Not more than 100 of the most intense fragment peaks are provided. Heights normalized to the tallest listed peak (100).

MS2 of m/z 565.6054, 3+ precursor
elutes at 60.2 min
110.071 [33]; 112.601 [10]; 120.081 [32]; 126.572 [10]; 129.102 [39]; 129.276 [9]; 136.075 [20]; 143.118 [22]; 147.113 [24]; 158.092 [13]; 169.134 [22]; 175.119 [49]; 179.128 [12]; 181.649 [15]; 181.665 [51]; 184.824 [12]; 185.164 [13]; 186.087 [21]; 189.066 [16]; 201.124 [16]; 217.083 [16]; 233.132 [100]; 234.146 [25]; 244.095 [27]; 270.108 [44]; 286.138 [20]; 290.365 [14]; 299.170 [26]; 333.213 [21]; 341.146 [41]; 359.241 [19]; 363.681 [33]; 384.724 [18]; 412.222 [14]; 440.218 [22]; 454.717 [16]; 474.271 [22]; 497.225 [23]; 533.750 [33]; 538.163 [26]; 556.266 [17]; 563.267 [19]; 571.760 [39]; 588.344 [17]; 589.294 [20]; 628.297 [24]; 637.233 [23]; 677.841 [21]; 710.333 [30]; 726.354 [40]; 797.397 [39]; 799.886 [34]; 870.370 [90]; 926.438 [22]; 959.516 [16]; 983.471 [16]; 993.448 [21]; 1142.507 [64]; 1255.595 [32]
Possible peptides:
#1 PGDAVLSEEAHDDLAR (high)
Mods: none
Molecular formula: C70H111N21O28
Cleavages seen: 11 of 15
Measured neutral mass: 1693.794 Da
Assigned peaks: {"175.119": "y1 +R", "359.241": "y3 +LA", "474.271": "y4 +D", "589.294": "y5 +D", "726.354": "y6 +H", "363.681": "y6²⁺", "797.397": "y7 +A", "926.438": "y8 +E", "1142.507": "y10 +SE", "571.760": "y10²⁺", "1255.595": "y11 +L", "628.297": "y11²⁺", "677.841": "y12²⁺ +V", "270.108": "b3 +PGD", "341.146": "b4 +A", "440.218": "b5 +V", "158.092": "y1-NH3", "454.717": "y8-H2O²⁺", "412.222": "a5", "244.095": "int. GDA", "286.138": "int. DAV", "110.071": "H immonium"}

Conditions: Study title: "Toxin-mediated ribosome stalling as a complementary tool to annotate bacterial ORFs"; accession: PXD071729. Species: Mycobacterium tuberculosis H37Rv. Proteins were subjected to digestion with trypsin. Which instrument? Orbitrap Eclipse.